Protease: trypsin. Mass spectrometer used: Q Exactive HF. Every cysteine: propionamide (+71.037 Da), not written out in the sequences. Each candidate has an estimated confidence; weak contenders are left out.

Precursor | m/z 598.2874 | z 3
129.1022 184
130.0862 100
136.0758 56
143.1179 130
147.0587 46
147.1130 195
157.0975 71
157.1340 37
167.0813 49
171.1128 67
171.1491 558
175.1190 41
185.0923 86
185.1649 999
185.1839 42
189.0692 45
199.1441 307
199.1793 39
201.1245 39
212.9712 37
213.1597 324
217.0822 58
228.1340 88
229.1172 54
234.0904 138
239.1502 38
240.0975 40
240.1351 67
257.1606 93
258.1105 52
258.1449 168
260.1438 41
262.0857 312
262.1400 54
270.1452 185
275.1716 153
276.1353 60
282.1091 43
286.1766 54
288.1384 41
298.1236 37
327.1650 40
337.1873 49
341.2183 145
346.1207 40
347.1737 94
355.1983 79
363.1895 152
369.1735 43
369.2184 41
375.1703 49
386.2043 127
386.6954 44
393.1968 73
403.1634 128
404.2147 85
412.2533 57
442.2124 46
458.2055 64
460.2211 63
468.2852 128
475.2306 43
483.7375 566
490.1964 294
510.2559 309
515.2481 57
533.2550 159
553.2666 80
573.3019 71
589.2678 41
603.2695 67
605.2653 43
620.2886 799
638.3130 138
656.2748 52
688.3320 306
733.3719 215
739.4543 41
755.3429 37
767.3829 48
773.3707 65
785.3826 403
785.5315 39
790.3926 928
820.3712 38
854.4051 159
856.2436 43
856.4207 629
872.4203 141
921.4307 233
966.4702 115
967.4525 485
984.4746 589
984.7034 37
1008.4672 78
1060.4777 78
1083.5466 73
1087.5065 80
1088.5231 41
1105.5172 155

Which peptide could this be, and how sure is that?
- VVSCIDPSMGLSEEQK: 99%

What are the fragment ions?
m/z 147.1130: y1
m/z 275.1716: y2
m/z 404.2147: y3
m/z 533.2550: y4
m/z 620.2886: y5
m/z 733.3719: y6
m/z 790.3926: y7
m/z 921.4307: y8
m/z 1008.4672: y9
m/z 1105.5172: y10
m/z 553.2666: y10 2+
m/z 199.1441: b2
m/z 286.1766: b3
m/z 460.2211: b4
m/z 573.3019: b5
m/z 688.3320: b6
m/z 785.3826: b7
m/z 872.4203: b8
m/z 1060.4777: b10
m/z 129.1022: y1-H2O
m/z 130.0862: y1-NH3
m/z 257.1606: y2-H2O
m/z 258.1449: y2-NH3
m/z 386.2043: y3-H2O
m/z 515.2481: y4-H2O
m/z 603.2695: y5-NH3
m/z 773.3707: y7-NH3
m/z 386.6954: y7-H2O 2+
m/z 1087.5065: y10-H2O
m/z 442.2124: b4-H2O
m/z 767.3829: b7-H2O
m/z 854.4051: b8-H2O
m/z 171.1491: a2
m/z 143.1179: int GL-CO
m/z 157.0975: int PS-CO
m/z 167.0813: int PS-H2O
m/z 171.1128: int GL
m/z 185.0923: int PS
m/z 189.0692: int MG
m/z 201.1245: int LS
m/z 217.0822: int SE
m/z 229.1172: int ID
m/z 234.0904: int SC-CO
m/z 240.0975: int EQ-H2O
m/z 258.1105: int EQ
m/z 260.1438: int CI-CO
m/z 262.0857: int SC
m/z 288.1384: int CI
m/z 375.1703: int SCI
m/z 403.1634: int CID
m/z 490.1964: int SCID

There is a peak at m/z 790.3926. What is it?
m/z 790.3926 is due to y7, that is, the last 7 residues (GLSEEQK), charge 1+.